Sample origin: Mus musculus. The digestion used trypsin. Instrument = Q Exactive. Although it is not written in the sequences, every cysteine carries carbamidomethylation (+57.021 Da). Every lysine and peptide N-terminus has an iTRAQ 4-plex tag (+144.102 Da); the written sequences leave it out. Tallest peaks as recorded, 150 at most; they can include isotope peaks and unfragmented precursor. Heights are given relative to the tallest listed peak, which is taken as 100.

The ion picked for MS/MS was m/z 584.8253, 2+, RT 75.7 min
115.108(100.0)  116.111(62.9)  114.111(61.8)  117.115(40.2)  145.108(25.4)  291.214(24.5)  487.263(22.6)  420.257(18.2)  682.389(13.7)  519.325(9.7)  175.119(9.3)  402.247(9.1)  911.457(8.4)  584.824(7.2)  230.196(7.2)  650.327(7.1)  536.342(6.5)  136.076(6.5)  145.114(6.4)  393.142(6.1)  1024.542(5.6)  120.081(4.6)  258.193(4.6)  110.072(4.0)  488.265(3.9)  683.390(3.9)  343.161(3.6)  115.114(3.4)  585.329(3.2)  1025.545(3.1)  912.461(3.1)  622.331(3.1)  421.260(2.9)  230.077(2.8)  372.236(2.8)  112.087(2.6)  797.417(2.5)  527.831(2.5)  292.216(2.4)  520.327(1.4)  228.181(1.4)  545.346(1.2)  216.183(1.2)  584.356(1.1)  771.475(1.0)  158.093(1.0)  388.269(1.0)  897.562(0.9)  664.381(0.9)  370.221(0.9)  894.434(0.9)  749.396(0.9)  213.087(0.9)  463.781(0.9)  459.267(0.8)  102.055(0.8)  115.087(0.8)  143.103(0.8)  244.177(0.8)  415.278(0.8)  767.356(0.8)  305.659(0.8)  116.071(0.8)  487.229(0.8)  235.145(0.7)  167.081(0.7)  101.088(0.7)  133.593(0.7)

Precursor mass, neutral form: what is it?
1167.636 Da. Working: subtract the proton mass 1.00728 from the m/z, then multiply by 2.

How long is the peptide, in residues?
A total of 7 residues.

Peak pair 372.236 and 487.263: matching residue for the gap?
The gap comes to 115.027. The residue that fits is aspartate (D), residue mass 115.027.

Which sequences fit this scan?
INDYVEK
Est. probability: 99%
Alternative assignments: none found

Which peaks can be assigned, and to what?
m/z 115.11: reporter
m/z 116.11: reporter
m/z 114.11: reporter
m/z 117.12: reporter
m/z 145.11: intact tag
m/z 291.21: y1
m/z 487.26: b3
m/z 420.26: y2
m/z 682.39: y4
m/z 519.33: y3
m/z 402.25: y2-H2O
m/z 911.46: y6
m/z 584.82: precursor++
m/z 230.20: a1
m/z 650.33: b4
m/z 136.08: immonium Y
m/z 393.14: int. NDY
m/z 258.19: b1
m/z 488.27: b3 isotope
m/z 683.39: y4 isotope
m/z 115.11: reporter
m/z 585.33: precursor++ isotope
m/z 912.46: y6 isotope
m/z 622.33: a4
m/z 421.26: y2 isotope
m/z 230.08: int. ND
m/z 372.24: b2
m/z 797.42: y5
m/z 292.22: y1 isotope
m/z 520.33: y3 isotope
m/z 664.38: y4-H2O
m/z 894.43: y6-NH3
m/z 749.40: b5
m/z 459.27: a3
m/z 102.06: immonium E

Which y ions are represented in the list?
y1, y2, y3, y4, y5 and y6.